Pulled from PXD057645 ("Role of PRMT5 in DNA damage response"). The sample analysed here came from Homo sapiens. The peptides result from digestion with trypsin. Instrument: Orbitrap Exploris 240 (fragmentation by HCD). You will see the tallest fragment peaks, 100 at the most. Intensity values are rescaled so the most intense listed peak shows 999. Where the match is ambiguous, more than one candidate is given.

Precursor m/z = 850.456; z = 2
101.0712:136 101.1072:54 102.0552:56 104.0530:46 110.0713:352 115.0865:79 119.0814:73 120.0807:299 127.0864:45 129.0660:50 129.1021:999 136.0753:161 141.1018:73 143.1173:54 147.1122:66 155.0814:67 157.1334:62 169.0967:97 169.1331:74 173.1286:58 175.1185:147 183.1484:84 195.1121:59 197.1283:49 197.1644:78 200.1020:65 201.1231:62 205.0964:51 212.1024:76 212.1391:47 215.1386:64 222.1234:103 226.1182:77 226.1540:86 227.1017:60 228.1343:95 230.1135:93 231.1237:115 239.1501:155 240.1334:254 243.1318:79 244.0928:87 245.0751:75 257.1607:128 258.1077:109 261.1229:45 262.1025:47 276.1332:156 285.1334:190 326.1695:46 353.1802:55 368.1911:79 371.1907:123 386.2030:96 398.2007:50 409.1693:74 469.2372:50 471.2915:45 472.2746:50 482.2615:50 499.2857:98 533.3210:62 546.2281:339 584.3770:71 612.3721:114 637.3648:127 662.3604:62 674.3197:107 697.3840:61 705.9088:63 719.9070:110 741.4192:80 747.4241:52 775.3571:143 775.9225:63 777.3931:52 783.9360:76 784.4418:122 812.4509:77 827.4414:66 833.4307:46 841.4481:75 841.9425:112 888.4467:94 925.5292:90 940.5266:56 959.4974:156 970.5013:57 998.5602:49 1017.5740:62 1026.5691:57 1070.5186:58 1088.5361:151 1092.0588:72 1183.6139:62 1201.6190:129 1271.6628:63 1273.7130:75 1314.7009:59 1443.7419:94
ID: KQELLEALTKHFQD
ID confidence: confident
Could also be: none in contention
Modifications: none; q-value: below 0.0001; Organism: Homo sapiens; Measured neutral mass: 1698.897 Da
Matched peaks: 262.1025 = y2 +QD, 409.1693 = y3 +F, 546.2281 = y4 +H, 674.3197 = y5 +K, 888.4467 = y7 +LT, 959.4974 = y8 +A, 1088.5361 = y9 +E, 1201.6190 = y10 +L, 1314.7009 = y11 +L, 1443.7419 = y12 +E, 257.1607 = b2 +KQ, 386.2030 = b3 +E, 499.2857 = b4 +L, 612.3721 = b5 +L, 741.4192 = b6 +E, 812.4509 = b7 +A, 925.5292 = b8 +L, 1026.5691 = b9 +T, 719.9070 = b12 2+ +KHF, 783.9360 = b13 2+ +Q, 244.0928 = y2-H2O, 245.0751 = y2-NH3, 1070.5186 = y9-H2O, 1183.6139 = y10-H2O, 777.3931 = y13-H2O 2+, 239.1501 = b2-H2O, 240.1334 = b2-NH3, 368.1911 = b3-H2O, 482.2615 = b4-NH3, 1273.7130 = b11-H2O, 637.3648 = b11-H2O 2+, 101.1072 = a1, 471.2915 = a4, 584.3770 = a5, 841.4481 = precursor-H2O 2+, 841.9425 = precursor-NH3 2+, 197.1283 = internal-LT-H2O, 215.1386 = internal-LT, 230.1135 = internal-QE-CO, 243.1318 = internal-EL, 258.1077 = internal-QE, 276.1332 = internal-FQ, 285.1334 = internal-HF, 353.1802 = internal-QEL-H2O, 371.1907 = internal-QEL, 101.0712 = Imm-Q, 102.0552 = Imm-E, 110.0713 = Imm-H, 120.0807 = Imm-F, 784.4418 = b13 2+ isotope